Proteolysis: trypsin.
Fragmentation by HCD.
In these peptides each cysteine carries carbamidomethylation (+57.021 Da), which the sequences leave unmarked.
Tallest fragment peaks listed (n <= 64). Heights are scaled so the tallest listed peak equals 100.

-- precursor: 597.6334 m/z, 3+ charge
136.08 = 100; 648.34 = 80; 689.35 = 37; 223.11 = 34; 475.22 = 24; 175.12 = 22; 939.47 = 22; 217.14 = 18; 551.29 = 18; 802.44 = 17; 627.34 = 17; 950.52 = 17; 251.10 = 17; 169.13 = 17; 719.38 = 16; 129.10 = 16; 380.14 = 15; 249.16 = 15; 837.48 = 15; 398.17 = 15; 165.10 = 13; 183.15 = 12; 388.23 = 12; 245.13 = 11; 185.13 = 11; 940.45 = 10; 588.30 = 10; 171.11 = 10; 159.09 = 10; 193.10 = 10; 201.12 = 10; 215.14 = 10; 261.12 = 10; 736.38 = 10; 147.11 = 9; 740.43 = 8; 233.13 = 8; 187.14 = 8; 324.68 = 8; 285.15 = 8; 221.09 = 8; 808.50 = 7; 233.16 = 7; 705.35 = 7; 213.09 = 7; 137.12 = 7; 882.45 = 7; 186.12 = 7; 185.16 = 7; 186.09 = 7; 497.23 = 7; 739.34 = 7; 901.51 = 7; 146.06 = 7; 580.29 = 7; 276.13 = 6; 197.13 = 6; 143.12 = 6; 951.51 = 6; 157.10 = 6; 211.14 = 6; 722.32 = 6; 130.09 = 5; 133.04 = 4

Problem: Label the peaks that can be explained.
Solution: y1 +R = 175.12, y3 +VN = 388.23, y4 +Y = 551.29, y5 +P = 648.34, y5++ = 324.68, y6 +A = 719.38, y7 +Y = 882.45, y8 +G = 939.47, b7 = 739.34, b7-NH3 = 722.32, a2 = 249.16, Imm-Y = 136.08

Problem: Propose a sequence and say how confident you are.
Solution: YLNSGGFIGYAPYVNR
ID confidence: 0.99

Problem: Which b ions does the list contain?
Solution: b7.

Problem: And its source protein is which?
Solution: Procollagen-lysine,2-oxoglutarate 5-dioxygenase 2 (PLOD2, O00469), residues 163 to 178.